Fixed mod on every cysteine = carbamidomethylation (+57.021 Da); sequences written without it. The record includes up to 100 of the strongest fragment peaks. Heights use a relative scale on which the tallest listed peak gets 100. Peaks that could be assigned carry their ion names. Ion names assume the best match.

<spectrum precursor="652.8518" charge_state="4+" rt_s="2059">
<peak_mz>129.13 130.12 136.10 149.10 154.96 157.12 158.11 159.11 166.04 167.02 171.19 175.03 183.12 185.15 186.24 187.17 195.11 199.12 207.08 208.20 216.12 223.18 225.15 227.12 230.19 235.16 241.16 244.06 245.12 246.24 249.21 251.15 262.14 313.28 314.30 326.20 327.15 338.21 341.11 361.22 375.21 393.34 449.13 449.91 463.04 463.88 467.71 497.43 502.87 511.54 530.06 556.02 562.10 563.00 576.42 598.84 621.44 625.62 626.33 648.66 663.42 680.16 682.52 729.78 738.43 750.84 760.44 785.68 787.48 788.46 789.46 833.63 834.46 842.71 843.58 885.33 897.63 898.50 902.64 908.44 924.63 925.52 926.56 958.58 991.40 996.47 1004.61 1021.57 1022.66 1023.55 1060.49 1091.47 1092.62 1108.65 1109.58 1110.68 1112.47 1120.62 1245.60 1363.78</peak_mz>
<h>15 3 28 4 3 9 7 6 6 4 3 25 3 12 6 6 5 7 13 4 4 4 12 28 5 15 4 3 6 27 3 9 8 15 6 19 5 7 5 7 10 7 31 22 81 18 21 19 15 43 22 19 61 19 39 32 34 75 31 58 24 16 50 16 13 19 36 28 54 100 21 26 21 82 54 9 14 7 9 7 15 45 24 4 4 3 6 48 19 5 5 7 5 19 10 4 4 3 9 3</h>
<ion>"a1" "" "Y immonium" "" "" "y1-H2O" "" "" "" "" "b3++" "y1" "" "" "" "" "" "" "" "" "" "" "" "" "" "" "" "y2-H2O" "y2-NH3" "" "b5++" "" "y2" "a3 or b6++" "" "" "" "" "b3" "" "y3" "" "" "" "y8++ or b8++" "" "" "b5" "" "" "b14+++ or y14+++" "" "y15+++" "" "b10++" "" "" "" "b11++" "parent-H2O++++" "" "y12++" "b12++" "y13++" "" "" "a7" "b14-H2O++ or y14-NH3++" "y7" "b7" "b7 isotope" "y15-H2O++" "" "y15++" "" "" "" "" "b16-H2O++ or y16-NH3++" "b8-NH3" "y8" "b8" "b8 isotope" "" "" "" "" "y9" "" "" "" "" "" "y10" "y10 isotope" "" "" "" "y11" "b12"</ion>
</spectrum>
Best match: RLAGVQYHPEVLHSPHGQQVLSR (99%)
Molecular formula: C115H182N38O32 | Calculated mass: 2607.3782 Da | Precursor error: -0.1 ppm | Explained intensity: 57% | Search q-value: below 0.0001 | From protein: GMP synthase [glutamine-hydrolyzing] (guaA, A0QSV0) | Location: 164-186 | Taxon: Mycolicibacterium smegmatis | Neutral mass: 2607.378 Da

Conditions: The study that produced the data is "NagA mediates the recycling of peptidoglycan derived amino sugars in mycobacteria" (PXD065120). The sample was prepared from Mycolicibacterium smegmatis. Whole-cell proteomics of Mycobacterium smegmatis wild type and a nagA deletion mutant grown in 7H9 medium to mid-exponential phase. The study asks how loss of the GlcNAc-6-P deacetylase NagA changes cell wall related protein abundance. Protease: trypsin. Analysis was carried out on Orbitrap Fusion. Fragment m/z values are accurate only to about 0.5.